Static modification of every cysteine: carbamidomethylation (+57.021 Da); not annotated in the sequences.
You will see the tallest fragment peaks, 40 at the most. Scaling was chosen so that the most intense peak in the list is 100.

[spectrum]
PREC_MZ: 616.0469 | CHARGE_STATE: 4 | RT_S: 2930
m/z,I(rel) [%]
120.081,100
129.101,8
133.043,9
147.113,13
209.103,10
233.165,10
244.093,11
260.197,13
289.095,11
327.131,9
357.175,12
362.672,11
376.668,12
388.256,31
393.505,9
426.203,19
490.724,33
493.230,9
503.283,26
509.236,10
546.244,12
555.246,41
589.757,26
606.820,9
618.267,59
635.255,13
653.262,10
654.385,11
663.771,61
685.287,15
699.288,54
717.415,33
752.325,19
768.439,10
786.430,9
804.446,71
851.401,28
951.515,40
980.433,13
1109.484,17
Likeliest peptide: AHFHCVVEECGALFSTLDGAIK
Estimated probability: 99%
Close rivals: none
Stretches of unproven order: A1-H2, F3-H4, T16-L17, G19-A20
Ions assigned: 147.113 [y1], 260.197 [y2], 388.256 [y4], 503.283 [y5], 717.415 [y7], 804.446 [y8], 951.515 [y9], 209.103 [b2], 493.230 [b4], 653.262 [b5], 327.131 [b5 2+], 752.325 [b6], 376.668 [b6 2+], 851.401 [b7], 426.203 [b7 2+], 980.433 [b8], 490.724 [b8 2+], 1109.484 [b9], 555.246 [b9 2+], 635.255 [b10 2+], 663.771 [b11 2+], 699.288 [b12 2+], 129.101 [y1-H2O], 786.430 [y8-H2O], 546.244 [b9-H2O 2+], 244.093 [int. DGA], 289.095 [int. CGA], 357.175 [int. LDGA], 120.081 [imm(F)], 133.043 [imm(C(cam))]

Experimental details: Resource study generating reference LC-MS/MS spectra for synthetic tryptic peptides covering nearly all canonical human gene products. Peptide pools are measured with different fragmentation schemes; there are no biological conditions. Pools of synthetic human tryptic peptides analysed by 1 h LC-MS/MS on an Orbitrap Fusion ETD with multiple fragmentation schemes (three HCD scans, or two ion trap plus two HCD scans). Sample conditions: run type: standard. Which fragmentation method? HCD. The peptides are synthetic standards.